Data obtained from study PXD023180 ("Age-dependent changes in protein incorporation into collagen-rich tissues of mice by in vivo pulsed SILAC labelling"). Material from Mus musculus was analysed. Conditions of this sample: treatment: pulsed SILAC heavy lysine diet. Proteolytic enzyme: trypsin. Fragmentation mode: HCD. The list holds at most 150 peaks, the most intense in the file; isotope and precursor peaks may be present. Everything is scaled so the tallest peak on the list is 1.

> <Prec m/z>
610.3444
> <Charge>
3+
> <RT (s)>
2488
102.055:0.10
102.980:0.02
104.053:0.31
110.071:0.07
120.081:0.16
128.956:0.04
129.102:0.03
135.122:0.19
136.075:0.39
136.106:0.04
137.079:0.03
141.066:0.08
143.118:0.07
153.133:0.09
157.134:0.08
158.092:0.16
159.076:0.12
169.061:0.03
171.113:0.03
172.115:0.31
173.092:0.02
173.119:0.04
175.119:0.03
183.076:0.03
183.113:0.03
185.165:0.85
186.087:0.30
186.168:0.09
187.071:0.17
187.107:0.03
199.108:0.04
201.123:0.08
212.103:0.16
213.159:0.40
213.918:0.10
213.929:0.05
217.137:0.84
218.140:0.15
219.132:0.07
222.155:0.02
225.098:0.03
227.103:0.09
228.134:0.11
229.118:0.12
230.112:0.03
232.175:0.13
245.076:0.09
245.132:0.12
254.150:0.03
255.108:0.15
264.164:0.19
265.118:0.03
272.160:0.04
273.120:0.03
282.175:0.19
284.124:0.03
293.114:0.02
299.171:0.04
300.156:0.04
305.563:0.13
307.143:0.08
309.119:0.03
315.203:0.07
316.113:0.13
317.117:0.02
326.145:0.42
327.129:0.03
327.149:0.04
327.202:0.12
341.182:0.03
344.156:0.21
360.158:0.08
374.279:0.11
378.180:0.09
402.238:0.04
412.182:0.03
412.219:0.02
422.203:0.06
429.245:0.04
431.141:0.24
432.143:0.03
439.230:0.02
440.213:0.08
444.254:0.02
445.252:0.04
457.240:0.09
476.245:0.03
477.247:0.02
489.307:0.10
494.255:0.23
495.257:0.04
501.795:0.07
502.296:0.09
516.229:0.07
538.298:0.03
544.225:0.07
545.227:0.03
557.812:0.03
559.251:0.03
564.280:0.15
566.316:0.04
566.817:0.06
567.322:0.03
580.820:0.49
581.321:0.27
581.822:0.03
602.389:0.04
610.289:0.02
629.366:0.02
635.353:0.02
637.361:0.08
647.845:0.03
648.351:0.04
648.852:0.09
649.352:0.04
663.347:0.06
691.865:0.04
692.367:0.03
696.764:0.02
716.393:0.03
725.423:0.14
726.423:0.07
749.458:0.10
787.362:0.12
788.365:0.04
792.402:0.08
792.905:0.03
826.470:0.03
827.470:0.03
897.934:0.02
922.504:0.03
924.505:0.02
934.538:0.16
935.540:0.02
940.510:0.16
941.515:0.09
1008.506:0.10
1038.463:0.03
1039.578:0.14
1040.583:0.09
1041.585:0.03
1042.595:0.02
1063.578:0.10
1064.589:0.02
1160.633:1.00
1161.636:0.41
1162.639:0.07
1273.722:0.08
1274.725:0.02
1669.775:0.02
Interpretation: VLNASAIPEGQFIDSK(+6)K(+6)
ID confidence: 0.99
Other contenders: nothing close
Modified residues: a heavy SILAC label on K16 and a heavy SILAC label on K17
Theoretical neutral mass: 1828.0133 Da
Matched intensity: 39%
Bonds covered: 12 of 16
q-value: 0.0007
Measured neutral mass: 1828.011 Da
Assigned peaks: 1160.633 is y10, 185.165 is a2, 580.820 is y10^2+, 1161.636 is y10 isotope, 213.159 is b2, 581.321 is y10^2+ isotope, 344.156 is internal NASA, 135.122 is y1-H2O, 120.081 is imm F, 212.103 is internal ASA-H2O, 934.538 is y8, 255.108 is internal NAS-H2O, 327.202 is b3, 374.279 is y3, 749.458 is y6, 102.055 is imm E, 1063.578 is y9, 489.307 is y4, 153.133 is y1, 186.168 is a2 isotope, 637.361 is y11^2+, 1273.722 is y11, 1162.639 is y10 2nd isotope, 136.106 is y1-NH3, 299.171 is internal LNA, 272.160 is internal SAI, 602.389 is y5, 412.182 is internal PEGQ, 716.393 is y13^2+, 230.112 is internal ASA, 273.120 is internal NAS, 538.298 is b6-H2O, 284.124 is internal PEG, 581.822 is y10^2+ 2nd isotope, 254.150 is internal SAI-H2O, 559.251 is internal PEGQF, 1064.589 is y9 isotope, 935.540 is y8 isotope, 1274.725 is y11 isotope